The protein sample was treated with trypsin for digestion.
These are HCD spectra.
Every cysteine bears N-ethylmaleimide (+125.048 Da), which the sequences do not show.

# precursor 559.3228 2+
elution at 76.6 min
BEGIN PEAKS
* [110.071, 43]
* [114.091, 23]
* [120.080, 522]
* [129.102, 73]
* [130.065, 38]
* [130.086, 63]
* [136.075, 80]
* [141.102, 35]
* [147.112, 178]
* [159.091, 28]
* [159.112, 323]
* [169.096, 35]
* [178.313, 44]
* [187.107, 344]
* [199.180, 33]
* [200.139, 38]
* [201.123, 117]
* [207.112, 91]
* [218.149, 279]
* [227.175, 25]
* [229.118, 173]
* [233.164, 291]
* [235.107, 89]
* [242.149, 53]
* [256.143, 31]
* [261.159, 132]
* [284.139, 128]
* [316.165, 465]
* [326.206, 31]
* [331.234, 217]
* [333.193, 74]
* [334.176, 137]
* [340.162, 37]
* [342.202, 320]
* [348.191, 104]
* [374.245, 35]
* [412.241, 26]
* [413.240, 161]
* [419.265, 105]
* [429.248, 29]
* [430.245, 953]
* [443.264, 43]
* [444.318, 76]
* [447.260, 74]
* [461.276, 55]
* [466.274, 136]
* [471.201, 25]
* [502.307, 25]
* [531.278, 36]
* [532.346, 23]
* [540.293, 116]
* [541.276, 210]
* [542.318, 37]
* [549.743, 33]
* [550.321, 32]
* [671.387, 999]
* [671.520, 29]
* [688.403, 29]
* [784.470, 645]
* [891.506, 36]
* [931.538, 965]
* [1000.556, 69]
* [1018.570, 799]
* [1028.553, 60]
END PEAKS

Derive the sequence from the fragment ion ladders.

Charge 2+ and m/z 559.3228 put the neutral mass of the precursor at 1116.631 Da.

With water plus a proton (19.018) as the starting point, the y ladder from the C-terminus reads:
y1 147.112: +128.094 = K
y2 333.193: +186.081 = W
y3 430.245: +97.052 = P
y5 671.387: +241.142 = maybe L/I + Q; order not shown
y6 784.470: +113.083 = L/I
y7 931.538: +147.068 = F
y8 1018.570: +87.032 = S
From the last y ion to the intact peptide (MH+): 99.07 = V

The b ladder begins at 1.007 (a proton) and is read from the N-terminus:
b2 187.107: +186.100 = maybe S + V; order not shown
b3 334.176: +147.069 = F
b4 447.260: +113.084 = L/I
b6 688.403: +241.143 = maybe L/I + Q; order not shown
From the last b ion to the whole peptide (MH+, less water): 411.22 = a gap (residues unknown)

Partial sequence: VSFL{241.143}PWK. L is written for L/I.

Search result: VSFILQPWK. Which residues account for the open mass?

- LQ: calculated 241.143, observed 241.143
Total: 1116.633 Da calculated, 1116.631 Da from the precursor.

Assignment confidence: almost certain
Peak annotations:
  671.387 y5
  931.538 y7
  430.245 y3
  1018.570 y8
  784.470 y6
  120.080 immonium F
  316.165 b3-18
  187.107 b2
  159.112 a2
  233.164 int(FI-28)
  541.276 y4-17
  147.112 y1
  334.176 b3
  466.274 y7^2+
  261.159 int(FI)
  284.139 int(PW)
  540.293 y4-18
  419.265 a4
  348.191 int(SFI)
  207.112 int(SF-28)
  235.107 int(SF)
  333.193 y2
  447.260 b4
  129.102 y1-18
  1000.556 y8-18
  130.086 y1-17
  461.276 int(SFIL)
  242.149 int(LQ)
  374.245 int(FIL)
  169.096 b2-18
  199.180 int(IL-28)
  550.321 parent-18^2+
  256.143 int(PW-28)
  688.403 b6
  429.248 b4-18
  159.091 immonium W
  227.175 int(IL)